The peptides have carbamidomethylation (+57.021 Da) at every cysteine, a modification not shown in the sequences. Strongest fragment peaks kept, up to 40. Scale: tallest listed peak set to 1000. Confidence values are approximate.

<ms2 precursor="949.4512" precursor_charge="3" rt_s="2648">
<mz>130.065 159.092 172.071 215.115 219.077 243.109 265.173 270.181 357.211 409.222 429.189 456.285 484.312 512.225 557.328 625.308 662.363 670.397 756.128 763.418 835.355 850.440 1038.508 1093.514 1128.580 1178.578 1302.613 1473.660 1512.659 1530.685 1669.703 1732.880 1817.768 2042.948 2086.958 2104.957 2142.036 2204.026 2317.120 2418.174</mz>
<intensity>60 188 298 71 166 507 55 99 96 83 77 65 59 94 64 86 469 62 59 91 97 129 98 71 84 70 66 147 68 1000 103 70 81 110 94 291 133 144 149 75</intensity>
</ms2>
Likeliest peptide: NGAWTLVGIVSW(diox)GSSTCSTSTPGVYAR
Est. probability: 0.85
Formula: C123H188N34O42S; Monoisotopic mass: 2845.3341 Da; Mass error: -0.8 ppm; Share of listed intensity explained: 78%; Backbone bonds with an ion: 13 of 26; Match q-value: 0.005; Precursor neutral mass: 2845.332 Da; Order taken from the database: N1-G2, G8-W12, S14-C17, S18-T19, P22-V24, Y25-R27
Ions assigned: 409.222: y3; 662.363: y6; 763.418: y7; 850.440: y8; 1038.508: y10; 1473.660: y14; 1530.685: y15; 2104.957: y20; 2204.026: y21; 2317.120: y22; 2418.174: y23; 1302.613: y24^2; 172.071: b2; 243.109: b3; 429.189: b4; 1512.659: y15-H2O; 1817.768: y17-H2O; 2086.958: y20-H2O; 1093.514: y21-H2O^2; 512.225: b5-H2O; 625.308: b6-H2O; 215.115: a3; 270.181: LVG internal; 357.211: GIVS internal; 159.092: imm(W)

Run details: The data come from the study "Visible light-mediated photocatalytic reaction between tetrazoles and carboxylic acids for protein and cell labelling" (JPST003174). Protease: trypsin. The fragmentation method was HCD.